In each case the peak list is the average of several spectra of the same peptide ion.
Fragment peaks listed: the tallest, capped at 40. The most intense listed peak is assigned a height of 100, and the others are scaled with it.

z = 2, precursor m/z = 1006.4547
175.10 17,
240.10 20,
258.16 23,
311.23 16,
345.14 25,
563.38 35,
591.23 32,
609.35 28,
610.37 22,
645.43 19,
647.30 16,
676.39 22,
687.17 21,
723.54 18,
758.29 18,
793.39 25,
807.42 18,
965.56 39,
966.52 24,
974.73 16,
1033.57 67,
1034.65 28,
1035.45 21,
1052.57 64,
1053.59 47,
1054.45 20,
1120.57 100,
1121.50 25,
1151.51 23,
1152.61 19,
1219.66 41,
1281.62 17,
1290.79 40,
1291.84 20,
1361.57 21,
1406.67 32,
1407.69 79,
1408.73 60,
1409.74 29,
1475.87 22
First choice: IEM[Oxidation]M[Oxidation]NAAVSPEMLSAEEK, 99%
Chemical formula: C82H138N20O32S3
Explained intensity: 38%
Cleavages seen: 8 of 17
Order not fixed by the main ion series: I1-M4, N5-A6, P10-E11, S14-K18
Labelled peaks: y5 at 563.38, y6 +L at 676.39, y7 +M at 807.42, y9 +PE at 1033.57, y10 +S at 1120.57, y11 +V at 1219.66, y12 +A at 1290.79, y14 +NA at 1475.87, b7 at 793.39, y2-H2O at 258.16, y9 isotope at 1034.65, y10 isotope at 1121.50, y12 isotope at 1291.84

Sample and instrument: The analysed material came from Zea mays. Fragmentation used: HCD. MS2 resolution: low (0.5 m/z tolerance).